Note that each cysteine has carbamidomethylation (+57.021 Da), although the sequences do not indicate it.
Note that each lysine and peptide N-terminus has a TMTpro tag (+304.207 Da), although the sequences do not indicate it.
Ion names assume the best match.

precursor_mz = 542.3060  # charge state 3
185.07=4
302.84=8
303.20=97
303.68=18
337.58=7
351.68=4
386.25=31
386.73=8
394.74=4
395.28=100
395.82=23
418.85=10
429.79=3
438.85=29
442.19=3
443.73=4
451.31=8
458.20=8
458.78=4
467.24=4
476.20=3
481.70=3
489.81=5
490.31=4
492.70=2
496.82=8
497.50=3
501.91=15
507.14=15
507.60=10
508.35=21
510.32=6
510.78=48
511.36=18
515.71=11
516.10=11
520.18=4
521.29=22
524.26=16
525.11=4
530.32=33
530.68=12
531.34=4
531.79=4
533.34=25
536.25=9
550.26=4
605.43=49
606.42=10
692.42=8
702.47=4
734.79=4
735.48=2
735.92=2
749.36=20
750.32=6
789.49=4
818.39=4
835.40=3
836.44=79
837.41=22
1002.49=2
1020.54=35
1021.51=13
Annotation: y1 (451.31); y2 (508.35); y3 (605.43); y3(2+) (303.20); y4 (692.42); y5 (789.49); y5(2+) (395.28); y6(2+) (438.85); b2 (521.29); b4 (749.36); b5 (836.44); b5(2+) (418.85); b6(2+) (467.24); b7 (1020.54); b7(2+) (510.78); y2-H2O (490.31); y5-H2O(2+) (386.25); y6-H2O(2+) (429.79); b5-H2O (818.39); b6-H2O(2+) (458.20); b7-H2O (1002.49); b7-H2O(2+) (501.91); b8-H2O(2+) (550.26); y3 13C (606.42); b4 13C (750.32); b5 13C (837.41); b7 13C (1021.51)
Top candidate: TDVESPSPGK, probability 99%
Modified residues: only the fixed ones | Calculated monoisotopic mass: 1623.8965 Da | Precursor error: -0.2 ppm | Share of listed intensity explained: 68% | Backbone bonds with an ion: 7 of 9 | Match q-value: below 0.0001 | Order not fixed by the main ion series: T1-D2, V3-E4

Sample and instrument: The sample was prepared from Streptomyces formicae. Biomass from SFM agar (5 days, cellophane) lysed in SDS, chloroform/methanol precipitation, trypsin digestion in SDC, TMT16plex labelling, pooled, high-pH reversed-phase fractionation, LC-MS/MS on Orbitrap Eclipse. Experimental condition: material: whole-cell biomass; medium: SFM agar; time: 5 days growth. Proteolytic enzyme: trypsin. Fragmentation: CID; instrument: Orbitrap Eclipse. Fragments were measured at unit resolution, so match them within 0.5 m/z.